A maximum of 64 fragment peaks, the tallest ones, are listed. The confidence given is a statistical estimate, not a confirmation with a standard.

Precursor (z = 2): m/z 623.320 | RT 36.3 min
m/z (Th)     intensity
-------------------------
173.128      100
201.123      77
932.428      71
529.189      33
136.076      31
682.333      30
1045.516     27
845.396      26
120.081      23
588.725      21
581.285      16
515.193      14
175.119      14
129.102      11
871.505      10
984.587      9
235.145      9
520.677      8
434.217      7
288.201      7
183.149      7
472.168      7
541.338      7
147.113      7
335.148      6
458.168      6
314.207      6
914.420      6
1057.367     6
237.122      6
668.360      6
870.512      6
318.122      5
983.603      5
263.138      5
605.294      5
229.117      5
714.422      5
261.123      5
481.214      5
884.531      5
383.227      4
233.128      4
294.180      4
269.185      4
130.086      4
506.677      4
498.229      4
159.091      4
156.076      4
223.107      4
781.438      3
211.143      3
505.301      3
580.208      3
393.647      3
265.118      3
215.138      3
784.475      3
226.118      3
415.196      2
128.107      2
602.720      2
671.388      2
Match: SLISYTFVC(cam)R 99%
Mods: carbamidomethylation on C9
Theoretical neutral mass: 1244.6223 Da
Bonds covered: 8 of 9
Protein: CD177 antigen (CD177, Q8N6Q3)
Residues: 96-105
Organism: Homo sapiens
Residues whose order the peaks leave open: S1-L2
Identified fragments:
120.081,imm(F)
136.076,imm(Y)
173.128,a2+
175.119,y1+
201.123,b2+
237.122,internal-YT-CO
265.118,internal-YT
314.207,b3+
318.122,y2-NH3+
335.148,y2+
383.227,b4-H2O+
434.217,y3+
581.285,y4+
682.333,y5+
845.396,y6+
914.420,y7-H2O+
932.428,y7+
1045.516,y8+

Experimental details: The biological source of the sample is Homo sapiens. The technique used to fragment the peptides was HCD.